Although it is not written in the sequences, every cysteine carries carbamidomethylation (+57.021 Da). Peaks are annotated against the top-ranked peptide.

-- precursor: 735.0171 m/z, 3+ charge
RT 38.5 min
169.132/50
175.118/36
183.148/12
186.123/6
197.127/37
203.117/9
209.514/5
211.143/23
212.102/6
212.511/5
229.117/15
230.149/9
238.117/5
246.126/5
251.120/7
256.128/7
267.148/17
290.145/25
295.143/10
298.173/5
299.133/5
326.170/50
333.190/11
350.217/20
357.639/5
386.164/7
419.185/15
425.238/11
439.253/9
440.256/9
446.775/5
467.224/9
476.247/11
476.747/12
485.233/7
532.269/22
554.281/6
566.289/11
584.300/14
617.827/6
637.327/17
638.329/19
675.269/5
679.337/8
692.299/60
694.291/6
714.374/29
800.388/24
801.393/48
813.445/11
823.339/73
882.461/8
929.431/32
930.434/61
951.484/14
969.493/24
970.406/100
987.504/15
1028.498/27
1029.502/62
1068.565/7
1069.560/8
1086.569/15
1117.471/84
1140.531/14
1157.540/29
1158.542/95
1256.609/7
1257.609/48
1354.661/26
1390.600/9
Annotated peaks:
y1 +R 175.12
y2 +D 290.15
y3 +E 419.19
y4 +L 532.27
y5 +C 692.30
y6 +M 823.34
y7 +F 970.41
y8 +F 1117.47
y11 +SSV 1390.60
b2 +TK 230.15
b7 714.37
b8 +V 813.45
b10 +SS 987.50
b11 +V 1086.57
y5-NH3 675.27
b5-NH3++ 256.13
b9-H2O 882.46
b10-H2O 969.49
b11-H2O 1068.57
PN internal 212.10
FF-CO internal 267.15
FF internal 295.14
PNS internal 299.13
PNSS internal 386.16
PNSSV internal 485.23
PNSSVV internal 584.30
b11-H2O M+1 1069.56
Interpretation: TKPNSSVVSSVFFMCLEDR
Confidence: confident
PTMs: only the fixed ones
Elemental formula: C95H151N25O31S2
Theoretical neutral mass: 2202.0449 Da
Precursor error: -7.0 ppm
Matched intensity: 41%
Bonds covered: 12 of 18
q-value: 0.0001
Taxon: Flavobacterium johnsoniae
Observed mass: 2202.029 Da
Residues whose order the peaks leave open: T1-K2, P3-V7

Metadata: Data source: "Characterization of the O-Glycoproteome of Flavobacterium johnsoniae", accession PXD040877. Biological source: Flavobacterium johnsoniae UW101. Sample details: strain: UW101; material: soluble fraction; extract: SDS-PAGE gel bands, trypsin digest. Digestion: trypsin. Measured on Orbitrap Fusion Lumos.